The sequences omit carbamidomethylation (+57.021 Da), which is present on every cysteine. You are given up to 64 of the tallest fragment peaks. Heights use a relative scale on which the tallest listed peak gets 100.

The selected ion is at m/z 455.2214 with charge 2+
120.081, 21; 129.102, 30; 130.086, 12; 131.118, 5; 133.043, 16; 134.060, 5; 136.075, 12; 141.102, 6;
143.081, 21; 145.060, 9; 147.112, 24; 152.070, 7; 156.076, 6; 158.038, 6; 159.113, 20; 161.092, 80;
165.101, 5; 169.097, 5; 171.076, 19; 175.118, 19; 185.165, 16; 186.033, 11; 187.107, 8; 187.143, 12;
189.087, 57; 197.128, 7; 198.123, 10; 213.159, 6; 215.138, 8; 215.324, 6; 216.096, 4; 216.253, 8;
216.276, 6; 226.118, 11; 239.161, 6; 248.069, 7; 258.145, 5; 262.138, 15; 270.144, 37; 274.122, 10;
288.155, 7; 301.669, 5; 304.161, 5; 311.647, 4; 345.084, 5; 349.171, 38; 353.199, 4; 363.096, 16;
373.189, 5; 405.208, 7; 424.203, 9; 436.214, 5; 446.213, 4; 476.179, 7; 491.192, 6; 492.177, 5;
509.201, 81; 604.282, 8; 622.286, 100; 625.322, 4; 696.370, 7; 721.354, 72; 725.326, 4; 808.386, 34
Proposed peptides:
#1 TSVICSDK (confidence 99%)
Mods: only the fixed ones
Molecular formula: C36H64N10O15S
Error: +1.0 ppm
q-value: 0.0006
Cleavage: one end was not made by the enzyme
Order taken from the database: none
Fragment assignments:
120.081, 21 ?; 129.102, 30 y1-H2O; 130.086, 12 y1-NH3; 131.118, 5 ?; 133.043, 16 imm. C(cam); 134.060, 5 ?; 136.075, 12 ?; 141.102, 6 ?;
143.081, 21 ?; 145.060, 9 ?; 147.112, 24 y1; 152.070, 7 ?; 156.076, 6 ?; 158.038, 6 ?; 159.113, 20 int(SV-CO); 161.092, 80 a2;
165.101, 5 ?; 169.097, 5 int(SV-H2O); 171.076, 19 b2-H2O; 175.118, 19 ?; 185.165, 16 int(VI-CO); 186.033, 11 ?; 187.107, 8 int(SV); 187.143, 12 ?;
189.087, 57 b2; 197.128, 7 ?; 198.123, 10 ?; 213.159, 6 int(VI); 215.138, 8 ?; 215.324, 6 ?; 216.096, 4 ?; 216.253, 8 ?;
216.276, 6 ?; 226.118, 11 ?; 239.161, 6 ?; 248.069, 7 int(CS); 258.145, 5 ?; 262.138, 15 y2; 270.144, 37 b3-H2O; 274.122, 10 int(IC);
288.155, 7 b3; 301.669, 5 ?; 304.161, 5 ?; 311.647, 4 y5++; 345.084, 5 int(CSD-H2O); 349.171, 38 y3; 353.199, 4 ?; 363.096, 16 int(CSD);
373.189, 5 int(VIC); 405.208, 7 ?; 424.203, 9 ?; 436.214, 5 ?; 446.213, 4 precursor-H2O++; 476.179, 7 int(ICSD); 491.192, 6 y4-H2O; 492.177, 5 y4-NH3;
509.201, 81 y4; 604.282, 8 ?; 622.286, 100 y5; 625.322, 4 ?; 696.370, 7 ?; 721.354, 72 y6; 725.326, 4 ?; 808.386, 34 y7

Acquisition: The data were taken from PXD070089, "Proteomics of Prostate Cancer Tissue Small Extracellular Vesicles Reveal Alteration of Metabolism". This sample is of Mus musculus origin. Sample conditions: material: prostate tissue small extracellular vesicles; extract: ultracentrifugation with iodixanol density cushion. The digestion used trypsin. Spectra were acquired by HCD fragmentation; the instrument was Q Exactive HF.